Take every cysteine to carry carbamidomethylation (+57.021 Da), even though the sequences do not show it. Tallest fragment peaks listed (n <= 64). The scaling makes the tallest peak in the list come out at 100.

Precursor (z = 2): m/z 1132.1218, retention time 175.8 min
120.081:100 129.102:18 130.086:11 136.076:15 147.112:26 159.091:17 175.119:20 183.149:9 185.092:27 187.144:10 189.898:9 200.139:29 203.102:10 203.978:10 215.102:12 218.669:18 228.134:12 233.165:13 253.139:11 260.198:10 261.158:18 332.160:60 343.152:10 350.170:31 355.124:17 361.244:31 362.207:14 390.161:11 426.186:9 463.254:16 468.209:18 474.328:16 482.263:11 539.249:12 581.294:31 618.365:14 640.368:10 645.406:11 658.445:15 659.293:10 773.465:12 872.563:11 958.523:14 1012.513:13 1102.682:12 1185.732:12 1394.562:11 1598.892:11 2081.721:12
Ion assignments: y1 +K at 147.112 | y2 +L at 260.198 | y3 +T at 361.244 | y4 +I at 474.328 | y6 +AL at 658.445 | y7 +D at 773.465 | y16 at 1598.892 | b2 +TT at 203.102 | b3 +F at 350.170 | b4 +L at 463.254 | y1-H2O at 129.102 | y1-NH3 at 130.086 | b2-H2O at 185.092 | b3-H2O at 332.160 | int VD at 215.102 | int FL-CO at 233.165 | int FL at 261.158 | int TFL at 362.207 | imm. F at 120.081
Best hit: TTFLMATGQQAGALVDALITLK
Confidence in the match: almost certain, 99%
Could also be: none found
Modifications: none
Mass error: -0.1 ppm
Share of listed intensity explained: 52%
Cleavages seen: 10 of 21
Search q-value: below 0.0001
Source protein: Bifunctional chorismate mutase/prephenate dehydratase (pheA, B4EUX1)
Taxon: Proteus mirabilis
Order not shown by the fragments: M5-A6, T7-V15, A17-L18

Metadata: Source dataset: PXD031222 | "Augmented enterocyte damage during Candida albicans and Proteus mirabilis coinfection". Species listed for the study: Candida albicans and Proteus mirabilis HI4320. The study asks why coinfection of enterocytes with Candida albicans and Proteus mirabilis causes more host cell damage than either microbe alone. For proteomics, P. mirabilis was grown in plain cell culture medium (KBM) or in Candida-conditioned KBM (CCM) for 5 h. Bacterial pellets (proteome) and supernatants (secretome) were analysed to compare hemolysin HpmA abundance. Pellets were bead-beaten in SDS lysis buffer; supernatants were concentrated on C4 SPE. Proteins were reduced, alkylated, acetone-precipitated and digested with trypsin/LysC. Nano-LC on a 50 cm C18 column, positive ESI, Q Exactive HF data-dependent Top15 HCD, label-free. Experimental condition: strain: HI4320; medium: KBM cell culture medium; treatment: none (unconditioned medium); time: 5 h. Digested with trypsin. Instrument of acquisition: Q Exactive HF.